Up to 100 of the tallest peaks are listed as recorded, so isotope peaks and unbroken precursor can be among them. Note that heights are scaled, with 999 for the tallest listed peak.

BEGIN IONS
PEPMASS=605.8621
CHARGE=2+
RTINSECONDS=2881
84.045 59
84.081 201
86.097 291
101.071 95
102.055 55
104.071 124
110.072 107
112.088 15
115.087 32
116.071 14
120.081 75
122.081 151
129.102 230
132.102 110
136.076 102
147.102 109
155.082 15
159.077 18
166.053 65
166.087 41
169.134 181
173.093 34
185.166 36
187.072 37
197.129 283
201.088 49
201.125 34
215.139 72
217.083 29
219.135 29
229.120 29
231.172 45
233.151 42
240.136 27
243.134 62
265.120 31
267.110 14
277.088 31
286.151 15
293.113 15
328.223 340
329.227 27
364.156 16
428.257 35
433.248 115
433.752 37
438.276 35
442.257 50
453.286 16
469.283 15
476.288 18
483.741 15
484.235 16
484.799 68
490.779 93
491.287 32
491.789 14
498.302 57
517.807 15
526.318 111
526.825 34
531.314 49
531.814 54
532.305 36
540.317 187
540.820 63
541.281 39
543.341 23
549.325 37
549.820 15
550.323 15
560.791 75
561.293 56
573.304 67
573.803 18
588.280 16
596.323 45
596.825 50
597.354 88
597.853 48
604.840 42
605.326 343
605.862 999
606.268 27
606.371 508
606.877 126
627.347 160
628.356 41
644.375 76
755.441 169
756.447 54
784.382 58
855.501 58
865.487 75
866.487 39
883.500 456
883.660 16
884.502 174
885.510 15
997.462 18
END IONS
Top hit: REVLEKQPVL, probability 99%
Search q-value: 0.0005; Measured neutral mass: 1209.710 Da
Annotation: imm. E-H2O (84.045), imm. K-NH3 (84.081), imm. L/I (86.097), imm. Q (101.071), imm. E (102.055), imm. R-NH3 (112.088), y1 (132.102), y2 (231.172), b2 (286.151), y3 (328.223), y3+i (329.227), b7-H2O(2+) (433.248), b7-H2O(2+)+i (433.752), b7(2+) (442.257), b8(2+) (490.779), b4 (498.302), b9-H2O(2+) (531.314), b9-H2O(2+)+i (531.814), b9(2+) (540.317), b9(2+)+i (540.820), parent-NH3(2+) (597.354), parent-NH3(2+)+i (597.853), parent(2+) (605.862), b5 (627.347), b5+i (628.356), b6 (755.441), b6+i (756.447), a7 (855.501), b7-H2O (865.487), b7-H2O+i (866.487), b7 (883.500), b7+i (884.502), b7+2i (885.510)

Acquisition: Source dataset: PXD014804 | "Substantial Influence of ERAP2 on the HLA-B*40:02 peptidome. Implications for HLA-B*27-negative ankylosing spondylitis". The sample was obtained from Homo sapiens. The spectra come from peptides that were not subjected to protease digestion. Instrument = Q Exactive; fragmentation = HCD.